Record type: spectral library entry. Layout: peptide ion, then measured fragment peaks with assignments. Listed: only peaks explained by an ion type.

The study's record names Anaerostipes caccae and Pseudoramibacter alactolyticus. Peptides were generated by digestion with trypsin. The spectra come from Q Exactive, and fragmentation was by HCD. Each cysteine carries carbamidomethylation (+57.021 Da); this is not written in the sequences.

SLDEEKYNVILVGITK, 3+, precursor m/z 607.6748
```text
129.102, 215 = y1-H2O
130.086, 74 = y1-NH3
136.076, 125 = immonium Y
143.118, 47 = internal-GI-CO
147.113, 122 = y1
171.113, 39 = internal-GI
173.129, 1000 = a2
185.165, 38 = internal-VI-CO
199.180, 81 = internal-IL-CO
201.124, 202 = b2
213.160, 42 = internal-VI
215.139, 41 = internal-IT
217.081, 68 = internal-DE-CO
227.175, 49 = internal-IL
230.150, 51 = y2-H2O
240.134, 87 = internal-EK-H2O
245.076, 104 = internal-DE
248.161, 185 = y2
258.145, 45 = internal-EK
270.182, 55 = internal-LVG
316.151, 61 = b3
327.205, 38 = internal-NVI
361.247, 52 = y3
418.266, 239 = y4
517.336, 193 = y5
615.872, 41 = y11-NH3(2+)
630.419, 374 = y6
688.914, 63 = y12(2+)
743.503, 190 = y7
802.434, 38 = y14-NH3(2+)
810.948, 204 = y14(2+)
842.573, 92 = y8
865.397, 57 = b7
956.616, 77 = y9
1078.509, 151 = b9
1119.678, 167 = y10
```
Confidence: 0.99

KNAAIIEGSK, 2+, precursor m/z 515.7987
```text
84.081, 988 = immonium K-NH3
86.097, 156 = immonium L/I
101.108, 125 = a1
129.102, 1000 = y1-H2O
130.086, 100 = y1-NH3
147.113, 147 = y1
226.118, 65 = b2-NH3
257.124, 62 = internal-NAA
273.158, 48 = y3-H2O
291.165, 159 = y3
420.211, 86 = y4
507.284, 103 = prec-NH3(2+)
533.291, 141 = y5
646.373, 84 = y6
788.447, 180 = y8
902.488, 260 = y9
```
Confidence: 0.99

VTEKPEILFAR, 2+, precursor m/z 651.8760
```text
102.056, 73 = immonium E
120.081, 155 = immonium F
173.129, 226 = a2
175.120, 162 = y1
183.112, 242 = b2-H2O
201.124, 165 = b2
312.157, 74 = b3-H2O
423.247, 56 = y7(2+)
487.293, 72 = y8(2+)
602.336, 65 = y10(2+)
619.393, 62 = y5
748.429, 63 = y6
845.487, 1000 = y7
973.574, 81 = y8
```
Confidence: 0.99

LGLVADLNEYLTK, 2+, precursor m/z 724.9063
```text
102.055, 98 = immonium E
129.102, 355 = y1-H2O
130.086, 134 = y1-NH3
136.076, 624 = immonium Y
143.118, 186 = a2
147.113, 188 = y1
171.113, 328 = b2
185.165, 190 = internal-LV-CO
187.145, 64 = internal-LT-CO
197.129, 128 = internal-LT-H2O
213.160, 137 = internal-LV
215.138, 70 = internal-LT
248.162, 217 = y2
270.181, 175 = internal-GLV
284.197, 876 = b3
341.218, 106 = internal-GLVA
355.269, 168 = a4
361.243, 132 = y3
383.264, 104 = b4
407.156, 92 = internal-NEY
524.305, 120 = y4
653.345, 108 = y5
767.383, 144 = y6
880.482, 231 = y7
995.502, 426 = y8
1048.522, 91 = y9-H2O
1066.541, 1000 = y9
1165.608, 312 = y10
1335.703, 64 = y12
```
Confidence: 0.99